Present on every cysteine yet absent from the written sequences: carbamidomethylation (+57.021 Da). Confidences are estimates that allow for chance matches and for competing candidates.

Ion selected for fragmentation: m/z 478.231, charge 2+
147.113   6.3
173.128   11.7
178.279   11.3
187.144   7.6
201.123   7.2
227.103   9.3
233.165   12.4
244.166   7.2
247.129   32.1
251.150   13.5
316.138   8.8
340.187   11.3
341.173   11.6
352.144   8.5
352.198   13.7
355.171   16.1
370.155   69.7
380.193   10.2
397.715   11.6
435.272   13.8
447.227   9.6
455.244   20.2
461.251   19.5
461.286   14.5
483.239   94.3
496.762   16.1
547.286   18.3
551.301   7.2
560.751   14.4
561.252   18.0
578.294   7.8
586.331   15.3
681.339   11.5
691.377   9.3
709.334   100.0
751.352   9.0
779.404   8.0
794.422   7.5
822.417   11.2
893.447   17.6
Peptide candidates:
1. MTHLPELD (probable)
Theoretical neutral mass: 954.4481 Da
Bond coverage: 4 of 7
Precursor neutral mass: 954.447 Da
Interpreted peaks:
147.113   6.3 [unknown]
173.128   11.7 [unknown]
178.279   11.3 [unknown]
187.144   7.6 [unknown]
201.123   7.2 [unknown]
227.103   9.3 [int(PE)]
233.165   12.4 [unknown]
244.166   7.2 [unknown]
247.129   32.1 [y2]
251.150   13.5 [int(HL)]
316.138   8.8 [unknown]
340.187   11.3 [int(LPE)]
341.173   11.6 [unknown]
352.144   8.5 [b3-H2O]
352.198   13.7 [int(THL)]
355.171   16.1 [b6++]
370.155   69.7 [b3]
380.193   10.2 [unknown]
397.715   11.6 [unknown]
435.272   13.8 [unknown]
447.227   9.6 [unknown]
455.244   20.2 [a4]
461.251   19.5 [unknown]
461.286   14.5 [unknown]
483.239   94.3 [b4]
496.762   16.1 [unknown]
547.286   18.3 [unknown]
551.301   7.2 [unknown]
560.751   14.4 [unknown]
561.252   18.0 [unknown]
578.294   7.8 [unknown]
586.331   15.3 [unknown]
681.339   11.5 [a6]
691.377   9.3 [unknown]
709.334   100.0 [b6]
751.352   9.0 [unknown]
779.404   8.0 [unknown]
794.422   7.5 [a7]
822.417   11.2 [b7]
893.447   17.6 [unknown]

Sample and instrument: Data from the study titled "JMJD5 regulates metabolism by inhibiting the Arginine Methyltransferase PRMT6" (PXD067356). Species in the dataset: Homo sapiens and Mus musculus. Protease: trypsin. Fragmentation by HCD; spectra measured on Orbitrap Fusion Lumos.